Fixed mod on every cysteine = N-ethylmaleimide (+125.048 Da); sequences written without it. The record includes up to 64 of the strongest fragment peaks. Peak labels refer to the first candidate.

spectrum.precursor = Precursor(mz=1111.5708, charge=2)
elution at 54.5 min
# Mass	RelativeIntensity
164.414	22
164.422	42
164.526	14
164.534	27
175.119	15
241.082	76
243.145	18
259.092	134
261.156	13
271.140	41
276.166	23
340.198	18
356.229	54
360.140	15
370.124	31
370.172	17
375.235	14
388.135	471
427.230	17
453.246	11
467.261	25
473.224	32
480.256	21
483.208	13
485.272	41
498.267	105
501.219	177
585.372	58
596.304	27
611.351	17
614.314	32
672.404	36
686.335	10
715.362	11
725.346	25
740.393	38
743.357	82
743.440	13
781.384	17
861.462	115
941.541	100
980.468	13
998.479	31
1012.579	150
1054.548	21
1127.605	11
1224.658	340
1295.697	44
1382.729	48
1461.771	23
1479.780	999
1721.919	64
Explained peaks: y15 at 1479.780, b3 at 388.135, y12 at 1224.658, b4 at 501.219, y10 at 1012.579, b2 at 259.092, y16++ at 861.462, internal K(+114.04)PSA at 498.267, y9 at 941.541, b5 at 743.357, b2-H2O at 241.082, y16 at 1721.919, y5 at 585.372, internal IK(+114.04) at 356.229, y14 at 1382.729, y13 at 1295.697, internal EIK(+114.04) at 485.272, y15++ at 740.393, y6 at 672.404, internal EEIK(+114.04) at 614.314, a4 at 473.224, b3-H2O at 370.124, b8 at 998.479, internal EIK(+114.04)-H2O at 467.261, b5-H2O at 725.346, y2 at 276.166, y15-H2O at 1461.771, internal K(+114.04)P at 340.198, internal K(+114.04)PS at 427.230, y1 at 175.119, a3 at 360.140, y3 at 375.235, b4-H2O at 483.208, y7 at 743.440, b8-H2O at 980.468, y11 at 1127.605, a5 at 715.362
Putative IDs:
- (+42.01)-SEEIK(+114.04)PSAPDAPTASPIVTR (almost certain)
PTMs: acetylation on the N-terminus and a diglycine remnant of ubiquitin on K5
Matched intensity: 92%
Protein match: SGTA homodimerisation domain-containing protein (sgt-1, Q21746)
Stretches of unproven order: S1-E2, P12-T13, P16-I17

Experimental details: Sample organism: Caenorhabditis elegans. The sample: material: whole worms; genotype: wild type; time: day 5 of adulthood; extract: diGly (K-ε-GG) peptide enrichment; treatment: vector RNAi (control). Proteins were proteolysed with trypsin. Mass spectrometer: Q Exactive HF. Fragmentation method: HCD.